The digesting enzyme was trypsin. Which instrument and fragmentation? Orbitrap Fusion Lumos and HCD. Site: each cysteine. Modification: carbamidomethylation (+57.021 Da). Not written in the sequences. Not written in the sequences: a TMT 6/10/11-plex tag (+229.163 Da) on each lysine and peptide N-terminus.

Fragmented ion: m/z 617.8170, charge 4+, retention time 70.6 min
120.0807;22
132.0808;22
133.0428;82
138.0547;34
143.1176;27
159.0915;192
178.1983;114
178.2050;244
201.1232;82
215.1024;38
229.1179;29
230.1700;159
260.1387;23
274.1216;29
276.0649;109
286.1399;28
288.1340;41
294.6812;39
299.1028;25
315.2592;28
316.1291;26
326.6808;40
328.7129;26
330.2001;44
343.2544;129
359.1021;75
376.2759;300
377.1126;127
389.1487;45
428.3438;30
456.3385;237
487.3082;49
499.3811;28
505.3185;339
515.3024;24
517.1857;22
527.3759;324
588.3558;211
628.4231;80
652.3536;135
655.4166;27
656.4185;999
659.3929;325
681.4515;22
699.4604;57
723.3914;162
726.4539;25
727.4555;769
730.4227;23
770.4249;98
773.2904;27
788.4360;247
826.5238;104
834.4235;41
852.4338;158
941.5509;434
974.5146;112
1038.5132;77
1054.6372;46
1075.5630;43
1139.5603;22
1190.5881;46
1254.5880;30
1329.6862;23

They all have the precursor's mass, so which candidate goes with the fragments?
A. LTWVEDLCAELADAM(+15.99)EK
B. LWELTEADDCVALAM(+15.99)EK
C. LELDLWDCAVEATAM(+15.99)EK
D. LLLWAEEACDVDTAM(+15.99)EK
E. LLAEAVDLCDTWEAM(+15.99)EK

E; LLAEAVDLCDTWEAM(+15.99)EK. Matches (b and y ions) = 6 for A, 6 for B, 6 for C, 9 for D and 18 for E.

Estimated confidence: 99%
Assigned peaks:
- b4, 656.4185
- b5, 727.4555
- b7, 941.5509
- y2, 505.3185
- y4-CH4SO, 659.3929
- b3, 527.3759
- y1, 376.2759
- y5-CH4SO, 788.4360
- b2, 456.3385
- y3-CH4SO, 588.3558
- W immonium, 159.0915
- y4, 723.3914
- intact tag, 230.1700
- y5, 852.4338
- y3, 652.3536
- b1, 343.2544
- int. CDT, 377.1126
- y6-CH4SO, 974.5146
- int. CD, 276.0649
- b6, 826.5238
- C(cam) immonium, 133.0428
- int. DL-CO, 201.1232
- a4, 628.4231
- y6, 1038.5132
- int. CDT-H2O, 359.1021
- a5, 699.4604
- y2-H2O, 487.3082
- y8-CH4SO, 1190.5881
- b8, 1054.6372
- int. DLC, 389.1487
- y7-CH4SO, 1075.5630
- y5-H2O, 834.4235
- int. TW, 288.1340
- y3++, 326.6808
- y3-CH4SO++, 294.6812
- int. VD, 215.1024
- a2, 428.3438
- y8, 1254.5880
- int. LC, 274.1216
- int. DL, 229.1179
- int. AVD, 286.1399
- a1, 315.2592
- a3, 499.3811
- int. WE, 316.1291
- int. TW-CO, 260.1387
- b10, 1329.6862
- y7, 1139.5603